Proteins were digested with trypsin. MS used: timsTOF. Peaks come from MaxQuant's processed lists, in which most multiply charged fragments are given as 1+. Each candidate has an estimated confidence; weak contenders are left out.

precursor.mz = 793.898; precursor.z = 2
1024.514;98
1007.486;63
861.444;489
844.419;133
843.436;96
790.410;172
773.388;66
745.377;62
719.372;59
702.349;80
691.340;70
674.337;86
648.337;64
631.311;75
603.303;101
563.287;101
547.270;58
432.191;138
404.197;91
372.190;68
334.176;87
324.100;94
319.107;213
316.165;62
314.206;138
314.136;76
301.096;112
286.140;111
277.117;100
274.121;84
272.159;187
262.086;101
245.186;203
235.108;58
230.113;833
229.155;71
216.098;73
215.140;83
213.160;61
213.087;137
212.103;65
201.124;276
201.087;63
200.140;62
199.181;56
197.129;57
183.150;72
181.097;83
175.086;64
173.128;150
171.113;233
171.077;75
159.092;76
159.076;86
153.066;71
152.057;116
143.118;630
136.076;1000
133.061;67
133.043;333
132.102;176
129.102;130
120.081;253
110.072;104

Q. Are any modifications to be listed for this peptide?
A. Yes. To report: carbamidomethylation on C11.

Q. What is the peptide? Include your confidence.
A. VGLTNYAAAYC(+57.02)TGLL
P(correct): 99%
Other contenders: none

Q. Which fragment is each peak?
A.
129.102 a2
132.102 y1
133.043 immonium C(cam)
136.076 immonium Y
245.186 y2
272.159 internal GLT
301.096 internal C(+57.02)TG-H2O
319.107 internal C(+57.02)TG
432.191 internal C(+57.02)TGL
563.287 y5
631.311 b6-NH3
648.337 b6
702.349 b7-NH3
719.372 b7
773.388 b8-NH3
790.410 b8
843.436 b9-H2O
844.419 b9-NH3
861.444 b9
1007.486 b10-NH3
1024.514 b10